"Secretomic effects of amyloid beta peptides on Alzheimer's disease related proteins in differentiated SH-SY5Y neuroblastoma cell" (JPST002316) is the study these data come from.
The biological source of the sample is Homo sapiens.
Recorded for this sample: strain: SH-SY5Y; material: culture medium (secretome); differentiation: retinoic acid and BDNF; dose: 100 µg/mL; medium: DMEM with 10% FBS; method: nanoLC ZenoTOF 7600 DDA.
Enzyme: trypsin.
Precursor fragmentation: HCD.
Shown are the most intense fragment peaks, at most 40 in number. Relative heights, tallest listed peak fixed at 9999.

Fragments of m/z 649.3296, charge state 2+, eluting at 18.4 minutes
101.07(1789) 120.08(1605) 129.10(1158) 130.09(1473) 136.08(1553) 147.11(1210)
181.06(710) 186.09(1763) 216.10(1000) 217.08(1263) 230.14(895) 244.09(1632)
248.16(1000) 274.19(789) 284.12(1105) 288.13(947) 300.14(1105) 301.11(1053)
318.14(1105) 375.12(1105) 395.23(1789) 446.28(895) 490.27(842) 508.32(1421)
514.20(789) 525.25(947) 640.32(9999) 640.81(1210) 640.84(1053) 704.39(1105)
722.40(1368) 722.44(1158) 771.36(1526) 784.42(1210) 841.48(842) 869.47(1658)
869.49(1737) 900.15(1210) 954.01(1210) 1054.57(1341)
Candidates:
1) QDGQFS[+27.9949]VLFTK, probability 85%
PTMs: formylation on S6 | Molecular formula: C59H88N14O19 | Error: +7.4 ppm | Intensity explained: 57% | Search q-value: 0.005 | From protein: Alpha-2-HS-glycoprotein (AHSG, P12763) | Organism: Bos taurus | Neutral mass: 1296.645 Da
Marked peaks: [(147.11, "y1"), (248.16, "y2"), (395.23, "y3"), (722.40, "y6"), (869.47, "y7"), (1054.57, "y9"), (244.09, "b2"), (301.11, "b3"), (129.10, "y1-H2O"), (130.09, "y1-NH3"), (704.39, "y6-H2O"), (490.27, "y8-H2O 2+"), (101.07, "a1"), (216.10, "a2"), (640.32, "p-H2O 2+"), (640.81, "p-NH3 2+"), (186.09, "int GQ"), (120.08, "Imm-F")]